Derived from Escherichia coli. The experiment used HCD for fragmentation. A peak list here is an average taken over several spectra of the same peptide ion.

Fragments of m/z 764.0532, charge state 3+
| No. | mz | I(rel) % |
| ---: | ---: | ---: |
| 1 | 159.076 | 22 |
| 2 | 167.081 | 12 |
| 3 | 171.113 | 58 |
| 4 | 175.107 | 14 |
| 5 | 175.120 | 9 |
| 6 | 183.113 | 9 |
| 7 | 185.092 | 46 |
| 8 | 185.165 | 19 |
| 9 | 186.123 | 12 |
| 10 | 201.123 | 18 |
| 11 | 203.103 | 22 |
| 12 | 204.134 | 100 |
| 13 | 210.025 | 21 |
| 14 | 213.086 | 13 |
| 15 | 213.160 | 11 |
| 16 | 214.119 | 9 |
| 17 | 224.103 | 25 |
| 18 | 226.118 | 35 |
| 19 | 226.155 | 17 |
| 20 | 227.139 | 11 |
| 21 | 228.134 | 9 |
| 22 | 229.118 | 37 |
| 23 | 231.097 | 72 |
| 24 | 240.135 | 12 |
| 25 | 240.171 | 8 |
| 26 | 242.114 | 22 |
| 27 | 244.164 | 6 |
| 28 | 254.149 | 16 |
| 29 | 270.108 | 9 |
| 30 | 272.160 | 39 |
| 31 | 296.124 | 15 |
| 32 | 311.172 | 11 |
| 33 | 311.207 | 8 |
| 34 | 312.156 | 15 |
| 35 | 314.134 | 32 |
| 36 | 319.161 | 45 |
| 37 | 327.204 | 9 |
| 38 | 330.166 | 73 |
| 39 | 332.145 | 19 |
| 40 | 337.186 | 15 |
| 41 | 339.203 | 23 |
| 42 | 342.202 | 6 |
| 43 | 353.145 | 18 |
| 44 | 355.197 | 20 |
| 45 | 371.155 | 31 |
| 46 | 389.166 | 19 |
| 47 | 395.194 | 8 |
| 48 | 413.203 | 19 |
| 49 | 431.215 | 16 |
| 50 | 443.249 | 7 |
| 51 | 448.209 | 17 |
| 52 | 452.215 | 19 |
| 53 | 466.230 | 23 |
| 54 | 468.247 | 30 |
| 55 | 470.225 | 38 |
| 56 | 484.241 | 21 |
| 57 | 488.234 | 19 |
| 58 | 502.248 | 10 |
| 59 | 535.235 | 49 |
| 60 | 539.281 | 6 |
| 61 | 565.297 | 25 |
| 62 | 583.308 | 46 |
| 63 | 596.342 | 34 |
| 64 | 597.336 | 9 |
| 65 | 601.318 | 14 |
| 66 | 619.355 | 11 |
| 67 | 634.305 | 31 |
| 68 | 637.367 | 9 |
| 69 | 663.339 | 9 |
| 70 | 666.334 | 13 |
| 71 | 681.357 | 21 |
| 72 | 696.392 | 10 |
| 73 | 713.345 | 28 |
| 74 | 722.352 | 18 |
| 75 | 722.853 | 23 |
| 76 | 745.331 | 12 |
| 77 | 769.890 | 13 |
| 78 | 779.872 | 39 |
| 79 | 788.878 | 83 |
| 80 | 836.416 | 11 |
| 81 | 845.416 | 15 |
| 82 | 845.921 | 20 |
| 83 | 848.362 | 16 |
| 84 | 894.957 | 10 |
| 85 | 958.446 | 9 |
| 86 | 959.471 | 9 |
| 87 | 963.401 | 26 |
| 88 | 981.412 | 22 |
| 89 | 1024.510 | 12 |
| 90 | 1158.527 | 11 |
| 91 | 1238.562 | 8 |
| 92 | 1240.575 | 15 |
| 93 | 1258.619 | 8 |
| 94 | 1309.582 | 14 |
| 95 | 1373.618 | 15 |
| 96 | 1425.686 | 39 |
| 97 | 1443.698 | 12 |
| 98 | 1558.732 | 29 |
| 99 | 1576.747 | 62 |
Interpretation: IGTTEVIPGLAEKW(diox)EVSEDGK, probability 99%
Modified residues: dioxidation on W14
Monoisotopic mass: 2289.1376 Da
Explained intensity: 52%
From protein: Dipeptide-binding protein (dppA, P23847)
Position in protein: 69-89
Species: Escherichia coli
Annotated peaks:
  204.13 y2
  319.16 y3
  448.21 y4
  535.24 y5
  634.31 y6
  981.41 y8
  1238.56 y10
  1309.58 y11
  1576.75 y14
  788.88 y14^2+
  845.42 y15^2+
  894.96 y16^2+
  959.47 y17^2+
  171.11 b2
  272.16 b3
  502.25 b5
  601.32 b6
  186.12 y2-H2O
  745.33 y7-H2O
  963.40 y8-H2O
  1558.73 y14-H2O
  779.87 y14-H2O^2+
  836.42 y15-H2O^2+
  254.15 b3-H2O
  355.20 b4-H2O
  484.24 b5-H2O
  583.31 b6-H2O
  696.39 b7-H2O
  244.16 a3
  312.16 internal TEV-H2O
  314.13 internal TTE-H2O
  330.17 internal TEV
  332.15 internal TTE
  339.20 internal PGLA
  342.20 internal EVI
  389.17 internal GTTE
  431.22 internal TTEV
  443.25 internal TEVI
  468.25 internal PGLAE
  596.34 internal PGLAEK
  597.34 internal PGLAEK isotope
  845.92 y15^2+ isotope